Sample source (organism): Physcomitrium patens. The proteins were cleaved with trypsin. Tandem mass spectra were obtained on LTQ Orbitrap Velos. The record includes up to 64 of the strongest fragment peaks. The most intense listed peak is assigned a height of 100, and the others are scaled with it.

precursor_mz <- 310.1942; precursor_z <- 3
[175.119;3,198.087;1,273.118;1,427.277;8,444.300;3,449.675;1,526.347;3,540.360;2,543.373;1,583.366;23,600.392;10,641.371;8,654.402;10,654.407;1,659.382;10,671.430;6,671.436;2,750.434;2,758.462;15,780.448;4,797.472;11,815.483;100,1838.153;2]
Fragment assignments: 175.12: y1+; 273.12: GSAG internal; 427.28: y3-NH3+; 444.30: y3+; 526.35: y4-NH3+; 543.37: y4+; 583.37: y5-NH3+; 600.39: y5+; 654.41: y6-NH3+; 671.43: y6+; 758.46: y7+; 797.47: y8-H2O+; 815.48: y8+
Likeliest peptide: IGSAGVIRR (secure)
Modified residues: none; Formula: C39H73N15O11; Intensity explained: 82%; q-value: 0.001; From protein: Small ribosomal subunit protein uS7 domain-containing protein (LOC112286091, A9RHY5); Residues: 120-128; Taxon: Physcomitrium patens; Precursor neutral mass: 927.561 Da